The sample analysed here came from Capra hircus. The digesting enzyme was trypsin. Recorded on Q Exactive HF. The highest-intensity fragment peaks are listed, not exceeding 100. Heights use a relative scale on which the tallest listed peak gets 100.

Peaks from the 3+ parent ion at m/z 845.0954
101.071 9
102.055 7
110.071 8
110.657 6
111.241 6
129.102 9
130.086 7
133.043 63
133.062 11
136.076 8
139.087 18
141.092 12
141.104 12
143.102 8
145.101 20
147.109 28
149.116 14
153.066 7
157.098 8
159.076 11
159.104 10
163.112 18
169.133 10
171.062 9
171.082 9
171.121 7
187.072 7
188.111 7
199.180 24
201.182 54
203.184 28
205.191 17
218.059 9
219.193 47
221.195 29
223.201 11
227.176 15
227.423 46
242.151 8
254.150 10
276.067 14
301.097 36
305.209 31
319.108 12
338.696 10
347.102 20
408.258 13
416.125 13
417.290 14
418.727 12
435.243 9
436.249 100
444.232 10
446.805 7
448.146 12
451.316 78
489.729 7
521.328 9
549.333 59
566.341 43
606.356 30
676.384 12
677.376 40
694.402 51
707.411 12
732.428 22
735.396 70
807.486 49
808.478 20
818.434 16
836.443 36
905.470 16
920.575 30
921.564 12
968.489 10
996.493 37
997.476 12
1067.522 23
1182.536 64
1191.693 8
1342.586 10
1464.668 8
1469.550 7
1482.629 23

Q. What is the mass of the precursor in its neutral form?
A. The value is 2532.264 Da, the product of (m/z − 1.00728) and 3.

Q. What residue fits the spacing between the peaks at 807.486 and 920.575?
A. A gap of 113.089 fits leucine or isoleucine (L/I), residue mass 113.084.

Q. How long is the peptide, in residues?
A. 17 residues long.

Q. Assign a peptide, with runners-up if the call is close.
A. {"(+304.21)-MLGETC(+57.02)ADC(+57.02)GTILLQDK(+304.21)": "very strong, 99%"}

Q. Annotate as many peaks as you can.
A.
* 101.071 = imm. Q
* 102.055 = imm. E
* 133.043 = imm. C(cam)
* 159.076 = int(GT)
* 187.072 = int(GE)
* 199.180 = int(IL-CO)
* 218.059 = int(C(+57.02)G)
* 227.176 = int(IL)
* 301.097 = int(C(+57.02)GT-H2O)
* 305.209 = intact tag
* 319.108 = int(C(+57.02)GT)
* 338.696 = y(3)-H2O²⁺
* 347.102 = int(C(+57.02)AD)
* 408.258 = a(1)
* 436.249 = b(1)
* 448.146 = int(GETC(+57.02))
* 451.316 = y(1)
* 549.333 = b(2)
* 566.341 = y(2)
* 606.356 = b(3)
* 676.384 = y(9)²⁺
* 677.376 = y(3)-NH3
* 694.402 = y(3)
* 735.396 = b(4)
* 807.486 = y(4)
* 818.434 = b(5)-H2O
* 836.443 = b(5)
* 920.575 = y(5)
* 996.493 = b(6)
* 1067.522 = b(7)
* 1182.536 = b(8)
* 1342.586 = b(9)
* 1482.629 = b(11)-H2O

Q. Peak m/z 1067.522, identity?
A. m/z 1067.522 is labelled b(7), which refers to the first 7 residues (MLGETCA), charge 1+.

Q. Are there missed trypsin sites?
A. Zero missed sites.